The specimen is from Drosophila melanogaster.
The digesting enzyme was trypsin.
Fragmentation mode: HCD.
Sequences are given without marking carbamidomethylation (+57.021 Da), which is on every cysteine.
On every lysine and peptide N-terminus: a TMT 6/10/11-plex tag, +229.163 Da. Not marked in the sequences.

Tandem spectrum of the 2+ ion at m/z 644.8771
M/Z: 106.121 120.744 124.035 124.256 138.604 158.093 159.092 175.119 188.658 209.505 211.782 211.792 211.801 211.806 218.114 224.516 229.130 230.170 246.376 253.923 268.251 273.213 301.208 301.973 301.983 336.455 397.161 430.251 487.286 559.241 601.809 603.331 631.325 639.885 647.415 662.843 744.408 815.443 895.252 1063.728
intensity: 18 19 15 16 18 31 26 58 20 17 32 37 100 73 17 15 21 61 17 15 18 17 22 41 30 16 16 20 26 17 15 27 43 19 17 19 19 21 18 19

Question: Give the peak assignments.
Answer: 158.093 (y1-NH3) | 175.119 (y1) | 230.170 (cleaved tag) | 273.213 (a1) | 301.208 (b1) | 430.251 (b2) | 603.331 (a4) | 631.325 (b4) | 744.408 (b5) | 815.443 (b6)

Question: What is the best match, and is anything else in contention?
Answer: AENSIASLVR
How sure: high

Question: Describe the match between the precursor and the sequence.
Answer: Error +3.6 ppm vs. calculated m/z 644.8748.

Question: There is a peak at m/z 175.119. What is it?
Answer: The ion y1 gives the peak at m/z 175.119; it corresponds to the last residue (R), charge 1+.